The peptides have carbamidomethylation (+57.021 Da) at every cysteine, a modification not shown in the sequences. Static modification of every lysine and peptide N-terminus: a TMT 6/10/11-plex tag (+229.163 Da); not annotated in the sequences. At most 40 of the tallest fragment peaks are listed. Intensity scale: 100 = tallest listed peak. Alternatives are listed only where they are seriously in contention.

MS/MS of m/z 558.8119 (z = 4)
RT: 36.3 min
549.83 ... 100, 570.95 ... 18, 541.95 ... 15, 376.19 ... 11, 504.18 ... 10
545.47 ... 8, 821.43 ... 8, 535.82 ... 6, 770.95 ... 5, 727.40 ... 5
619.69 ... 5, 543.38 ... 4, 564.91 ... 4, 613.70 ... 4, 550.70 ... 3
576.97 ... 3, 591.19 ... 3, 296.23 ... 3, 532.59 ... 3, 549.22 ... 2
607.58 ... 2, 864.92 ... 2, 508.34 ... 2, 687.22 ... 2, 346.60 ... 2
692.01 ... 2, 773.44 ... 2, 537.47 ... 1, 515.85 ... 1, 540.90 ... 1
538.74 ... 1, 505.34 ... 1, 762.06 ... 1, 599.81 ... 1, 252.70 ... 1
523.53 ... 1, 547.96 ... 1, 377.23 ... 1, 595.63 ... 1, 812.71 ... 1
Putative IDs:
- SIGSLPEREPSASTSQK [0.90]
Monoisotopic mass: 2231.2163 Da
Precursor mass error: +1.0 ppm
Intensity explained: 16%
Bond coverage: 5 of 16
Measured neutral mass: 2231.218 Da
Fragment annotation:
- y3^2+, 296.23
- y1, 376.19
- y1 M+1, 377.23
- y2, 504.18
- y2 M+1, 505.34
- y3, 591.19
- b12^2+, 727.40
- b13^2+, 770.95

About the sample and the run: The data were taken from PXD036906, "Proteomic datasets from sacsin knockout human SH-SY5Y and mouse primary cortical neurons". Sample species: Mus musculus. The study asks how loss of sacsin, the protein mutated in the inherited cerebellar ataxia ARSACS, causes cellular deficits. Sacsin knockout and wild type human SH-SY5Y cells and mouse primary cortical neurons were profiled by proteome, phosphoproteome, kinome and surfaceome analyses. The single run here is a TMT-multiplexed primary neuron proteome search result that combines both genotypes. The digesting enzyme was trypsin. Fragmentation: CID. Fragment m/z values are accurate only to about 0.5.